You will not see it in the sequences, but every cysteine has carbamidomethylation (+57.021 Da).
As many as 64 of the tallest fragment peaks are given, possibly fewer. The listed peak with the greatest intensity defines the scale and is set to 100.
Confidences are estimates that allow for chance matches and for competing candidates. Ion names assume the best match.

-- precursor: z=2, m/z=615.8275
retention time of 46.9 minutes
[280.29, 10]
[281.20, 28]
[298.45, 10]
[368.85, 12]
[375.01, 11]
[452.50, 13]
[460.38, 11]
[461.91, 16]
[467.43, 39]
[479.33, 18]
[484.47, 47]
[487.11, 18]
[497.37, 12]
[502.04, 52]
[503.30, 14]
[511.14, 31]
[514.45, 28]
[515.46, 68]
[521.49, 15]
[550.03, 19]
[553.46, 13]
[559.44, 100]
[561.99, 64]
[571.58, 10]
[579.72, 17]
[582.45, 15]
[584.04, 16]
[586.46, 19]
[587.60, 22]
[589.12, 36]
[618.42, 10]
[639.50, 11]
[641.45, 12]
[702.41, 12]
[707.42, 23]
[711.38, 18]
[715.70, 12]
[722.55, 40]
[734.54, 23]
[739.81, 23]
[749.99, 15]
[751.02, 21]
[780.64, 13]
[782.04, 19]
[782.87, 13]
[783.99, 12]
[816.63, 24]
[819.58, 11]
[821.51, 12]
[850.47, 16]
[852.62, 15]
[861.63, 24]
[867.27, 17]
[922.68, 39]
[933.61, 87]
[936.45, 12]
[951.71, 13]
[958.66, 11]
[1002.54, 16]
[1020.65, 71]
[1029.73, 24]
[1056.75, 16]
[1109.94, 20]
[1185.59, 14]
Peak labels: {"y4": 460.38, "y5 +V": 559.44, "y6 +Y": 722.55, "y8 +PN": 933.61, "y8^2+": 467.43, "y9 +S": 1020.65, "y9^2+": 511.14, "b3 +LPS": 298.45, "b10": 1056.75, "b8-18": 852.62, "b3-18 or y5^2+": 280.29}
Call: LPSPNYVVADR (0.98)
Theoretical neutral mass: 1229.6404 Da
Error: +0.0 ppm
Species: Homo sapiens
Neutral mass: 1229.640 Da
Order not fixed by the main ion series: L1-P2, P4-N5, V8-D10

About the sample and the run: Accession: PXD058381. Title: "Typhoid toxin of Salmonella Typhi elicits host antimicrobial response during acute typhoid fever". This one is from Homo sapiens. Plasma proteomics of human participants challenged with wild-type toxigenic or toxin-negative Salmonella Typhi, compared with uninfected baseline samples. The study asks which host proteins are released in response to typhoid toxin during bacteraemia. Plasma immunodepleted of 14 abundant proteins (MARS-14), acetone precipitated, S-Trap trypsin digestion; nanoLC (125 min gradient, C18) on Orbitrap Elite, label-free quantification with MaxQuant. Sample conditions: material: blood plasma, immunodepleted of 14 abundant proteins. Protease used: trypsin. Instrument = LTQ Orbitrap Elite; fragmentation = CID. The fragment scans are low resolution (about ±0.5 m/z).